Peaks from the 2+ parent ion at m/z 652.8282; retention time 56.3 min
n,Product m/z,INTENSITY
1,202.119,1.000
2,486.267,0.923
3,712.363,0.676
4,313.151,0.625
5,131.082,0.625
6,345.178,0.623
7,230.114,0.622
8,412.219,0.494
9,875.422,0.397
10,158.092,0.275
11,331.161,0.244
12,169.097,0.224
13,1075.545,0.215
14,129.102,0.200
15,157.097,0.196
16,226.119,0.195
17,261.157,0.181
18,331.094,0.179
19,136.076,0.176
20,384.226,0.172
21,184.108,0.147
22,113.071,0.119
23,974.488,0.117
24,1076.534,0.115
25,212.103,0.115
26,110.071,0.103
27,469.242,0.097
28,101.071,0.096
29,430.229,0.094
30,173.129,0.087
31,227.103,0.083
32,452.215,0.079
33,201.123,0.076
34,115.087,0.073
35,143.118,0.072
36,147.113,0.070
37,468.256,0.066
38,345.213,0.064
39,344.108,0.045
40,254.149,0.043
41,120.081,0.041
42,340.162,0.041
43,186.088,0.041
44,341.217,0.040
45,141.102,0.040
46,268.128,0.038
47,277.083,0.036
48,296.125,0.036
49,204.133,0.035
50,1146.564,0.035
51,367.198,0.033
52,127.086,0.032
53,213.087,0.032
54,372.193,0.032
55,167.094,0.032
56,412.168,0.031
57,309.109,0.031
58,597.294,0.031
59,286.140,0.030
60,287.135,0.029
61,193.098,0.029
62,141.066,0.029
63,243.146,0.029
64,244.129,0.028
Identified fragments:
* 101.071 = imm(Q)
* 129.102 = y1-H2O
* 131.082 = a1
* 136.076 = imm(Y)
* 147.113 = y1
* 173.129 = TV-CO internal
* 201.123 = TV internal
* 202.119 = a2
* 212.103 = b2-H2O
* 226.119 = PQ internal
* 227.103 = PE internal
* 230.114 = b2
* 243.146 = y2-H2O
* 244.129 = y2-NH3
* 261.157 = y2
* 313.151 = b3-H2O
* 331.161 = b3
* 340.162 = PQN internal
* 412.219 = b4-H2O
* 430.229 = b4
* 452.215 = PEPQ internal
* 468.256 = y4-H2O
* 469.242 = y4-NH3
* 486.267 = y4
* 597.294 = y5-H2O
* 712.363 = y6
* 875.422 = y7
* 974.488 = y8
* 1075.545 = y9
Peptide: [Carbamidomethyl]-TATVYPEPQNK (prob. 0.75)
Precursor neutral mass: 1303.642 Da

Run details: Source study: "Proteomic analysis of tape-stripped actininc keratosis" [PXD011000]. This sample is of Homo sapiens origin. Enzyme: trypsin. Fragmentation was carried out by HCD, with Q Exactive as the instrument.